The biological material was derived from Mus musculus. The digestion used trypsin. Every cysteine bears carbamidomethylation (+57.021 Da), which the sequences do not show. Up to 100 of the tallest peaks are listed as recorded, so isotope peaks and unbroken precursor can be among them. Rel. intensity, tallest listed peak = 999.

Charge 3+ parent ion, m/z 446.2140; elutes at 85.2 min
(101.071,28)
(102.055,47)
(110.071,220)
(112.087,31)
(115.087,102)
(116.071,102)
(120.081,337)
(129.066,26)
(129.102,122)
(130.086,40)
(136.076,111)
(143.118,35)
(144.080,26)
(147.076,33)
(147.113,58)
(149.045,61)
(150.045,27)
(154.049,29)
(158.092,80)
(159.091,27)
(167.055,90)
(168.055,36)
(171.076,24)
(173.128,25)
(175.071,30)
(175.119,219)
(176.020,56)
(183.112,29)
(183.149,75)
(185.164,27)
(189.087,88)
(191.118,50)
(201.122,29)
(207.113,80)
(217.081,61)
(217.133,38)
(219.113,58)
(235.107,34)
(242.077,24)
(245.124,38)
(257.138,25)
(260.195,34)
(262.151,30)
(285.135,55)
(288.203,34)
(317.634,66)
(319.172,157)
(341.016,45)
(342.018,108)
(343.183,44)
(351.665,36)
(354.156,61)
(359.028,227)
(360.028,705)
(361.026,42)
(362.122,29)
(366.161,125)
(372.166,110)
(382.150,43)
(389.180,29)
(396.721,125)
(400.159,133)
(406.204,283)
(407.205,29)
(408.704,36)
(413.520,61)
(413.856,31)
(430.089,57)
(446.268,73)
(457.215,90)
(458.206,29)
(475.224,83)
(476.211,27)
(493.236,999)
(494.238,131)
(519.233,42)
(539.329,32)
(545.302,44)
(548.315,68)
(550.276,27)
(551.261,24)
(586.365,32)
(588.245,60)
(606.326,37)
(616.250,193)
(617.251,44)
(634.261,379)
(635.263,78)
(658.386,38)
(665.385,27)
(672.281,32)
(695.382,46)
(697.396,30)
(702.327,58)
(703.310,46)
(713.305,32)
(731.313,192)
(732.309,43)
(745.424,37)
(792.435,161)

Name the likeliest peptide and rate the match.
SFHFDPLSSGSR
Posterior probability: 99%

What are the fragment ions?
175.119 = y1 | 262.151 = y2 | 319.172 = y3 | 406.204 = y4 | 493.236 = y5 | 606.326 = y6 | 235.107 = b2 | 372.166 = b3 | 519.233 = b4 | 634.261 = b5 | 317.634 = b5++ | 731.313 = b6 | 366.161 = b6++ | 158.092 = y1-NH3 | 245.124 = y2-NH3 | 389.180 = y4-NH3 | 475.224 = y5-H2O | 476.211 = y5-NH3 | 343.183 = y7-H2O++ | 354.156 = b3-H2O | 616.250 = b5-H2O | 713.305 = b6-H2O | 457.215 = b8-H2O++ | 207.113 = a2 | 147.076 = int SS-CO | 173.128 = int LS-CO | 175.071 = int SS | 183.112 = int LS-H2O | 201.122 = int LS | 257.138 = int FH-CO | 285.135 = int FH | 400.159 = int HFD | 110.071 = imm. H | 112.087 = imm. R-NH3 | 120.081 = imm. F | 407.205 = y4 isotope | 494.238 = y5 isotope | 617.251 = b5-H2O isotope | 635.263 = b5 isotope

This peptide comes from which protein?
Palmitoyltransferase ZDHHC5 (Zdhhc5, Q8VDZ4), residues 415 to 426.

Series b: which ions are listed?
b2, b3, b4, b5 and b6.

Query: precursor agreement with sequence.
Calc. m/z 446.2142, error -0.4 ppm.